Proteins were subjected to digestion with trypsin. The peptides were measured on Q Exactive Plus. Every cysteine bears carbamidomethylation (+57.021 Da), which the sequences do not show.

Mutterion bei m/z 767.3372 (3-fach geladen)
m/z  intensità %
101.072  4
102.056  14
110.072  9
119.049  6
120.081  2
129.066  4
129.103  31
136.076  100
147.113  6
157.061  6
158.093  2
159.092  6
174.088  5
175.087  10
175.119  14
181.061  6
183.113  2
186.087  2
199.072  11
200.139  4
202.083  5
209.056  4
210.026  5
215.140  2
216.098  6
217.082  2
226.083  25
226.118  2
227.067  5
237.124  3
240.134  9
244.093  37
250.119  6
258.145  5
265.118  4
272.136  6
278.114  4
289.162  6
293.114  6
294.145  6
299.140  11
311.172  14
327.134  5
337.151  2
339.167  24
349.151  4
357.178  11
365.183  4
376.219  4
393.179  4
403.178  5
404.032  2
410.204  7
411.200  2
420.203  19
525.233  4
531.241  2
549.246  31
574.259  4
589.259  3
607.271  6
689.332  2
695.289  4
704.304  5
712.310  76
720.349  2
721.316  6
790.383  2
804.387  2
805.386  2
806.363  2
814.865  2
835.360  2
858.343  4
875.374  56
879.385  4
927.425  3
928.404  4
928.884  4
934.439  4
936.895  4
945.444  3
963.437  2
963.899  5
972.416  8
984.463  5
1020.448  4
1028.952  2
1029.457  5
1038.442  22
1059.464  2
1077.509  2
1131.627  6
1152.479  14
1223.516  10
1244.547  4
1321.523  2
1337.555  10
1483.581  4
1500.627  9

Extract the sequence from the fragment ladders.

Precursor: m/z 767.3372; charge: 3+; neutral mass: 2298.990 Da.

y series from the C-terminal end, starting value H2O + H+ (19.018):
y1 175.119: +156.101 = R
y2 289.162: +114.043 = N
y3 420.203: +131.041 = M
y4 549.246: +129.043 = E
y5 712.310: +163.064 = Y
y6 875.374: +163.064 = Y
y7 1038.442: +163.068 = Y
y8 1152.479: +114.037 = N
y9 1223.516: +71.037 = A
y10 1337.555: +114.039 = N
y11 1500.627: +163.072 = Y
From: last y ion; to: whole peptide (MH+); difference: 799.37 = a stretch of undetermined residues

The b ladder begins at 1.007 (a proton) and is read from the N-terminus:
b2 244.093: +243.086 = a gap (could be D + Q, or E + N, or G + W, in either order)
b3 357.178: +113.085 = L/I
b(n) 963.437: +606.259 = a stretch of undetermined residues

From b 357.178, y 1500.627 and the neutral mass: 443.20 = a stretch of undetermined residues

Reading, N- to C-terminus: {243.086}L{443.20}YNANYYYEMNR (unresolved stretches are given as masses). Any L could be I.

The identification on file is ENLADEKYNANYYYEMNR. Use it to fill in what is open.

The gap of 243.086 is EN, calculated 243.086.
The gap of 443.20 is ADEK, calculated 443.202.
Total: 2298.985 Da calculated, 2298.990 Da from the precursor.

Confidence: high
Peak annotations:
102.056,a1
136.076,imm. Y
158.093,y1-17
175.119,y1
186.087,NA internal
216.098,a2
226.083,b2-18
227.067,b2-17
240.134,EK-18 internal
244.093,b2
250.119,YN-28 internal
258.145,EK internal
265.118,YE-28 internal
272.136,y2-17
278.114,YN internal
289.162,y2
293.114,YE internal
299.140,YY-28 internal
327.134,YY internal
339.167,b3-18
349.151,YNA internal
357.178,b3
403.178,y3-17
410.204,b4-18
420.203,y3
525.233,b5-18
531.241,y4-18
549.246,y4
695.289,y5-17
712.310,y5
814.865,y12^2
858.343,y6-17
875.374,y6
879.385,y13^2
936.895,y14^2
963.437,b8
963.899,y15-17^2
972.416,y15^2
1020.448,y16-17^2
1028.952,y16^2
1029.457,y16^2 13C
1038.442,y7
1152.479,y8
1223.516,y9
1244.547,b11-18
1337.555,y10
1500.627,y11